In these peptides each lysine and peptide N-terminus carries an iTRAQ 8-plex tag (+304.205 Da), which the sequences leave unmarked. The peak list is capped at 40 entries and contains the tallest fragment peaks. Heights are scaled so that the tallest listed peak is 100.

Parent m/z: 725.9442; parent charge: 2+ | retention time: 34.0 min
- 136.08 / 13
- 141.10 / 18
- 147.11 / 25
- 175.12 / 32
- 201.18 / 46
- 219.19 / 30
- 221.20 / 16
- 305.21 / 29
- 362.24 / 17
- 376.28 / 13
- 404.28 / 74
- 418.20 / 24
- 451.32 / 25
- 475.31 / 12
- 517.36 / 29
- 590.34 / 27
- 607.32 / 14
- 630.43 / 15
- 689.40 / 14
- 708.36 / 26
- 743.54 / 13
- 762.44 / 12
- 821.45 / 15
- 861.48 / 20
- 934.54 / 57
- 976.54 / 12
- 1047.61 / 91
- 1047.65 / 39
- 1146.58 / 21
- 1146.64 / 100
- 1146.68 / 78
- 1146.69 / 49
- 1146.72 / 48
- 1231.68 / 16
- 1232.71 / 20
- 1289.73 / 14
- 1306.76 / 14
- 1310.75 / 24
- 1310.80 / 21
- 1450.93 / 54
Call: VILLTATPYR (prob. 0.99)
Modifications: only the fixed ones
Share of listed intensity explained: 35%
Backbone bonds with an ion: 6 of 9
Source protein: DNA helicase (TEU_02295, A0A097QS20)
Taxon: Thermococcus eurythermalis
Peak identities:
m/z 175.12: y1 +R
m/z 607.32: y5
m/z 708.36: y6 +T
m/z 821.45: y7 +L
m/z 934.54: y8 +L
m/z 1047.61: y9 +I
m/z 404.28: b1 +V
m/z 517.36: b2 +I
m/z 743.54: b4 +LL
m/z 418.20: y3-NH3
m/z 376.28: a1
m/z 136.08: imm(Y)
m/z 305.21: cleaved tag

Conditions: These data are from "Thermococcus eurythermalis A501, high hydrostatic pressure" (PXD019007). Organism(s): Thermococcus eurythermalis. Experimental condition: strain: A501; material: cells; medium: Thermococcales rich medium; genome: CP008887-CP008888. Protein digestion was performed with trypsin. For these measurements the instrument was TripleTOF 5600.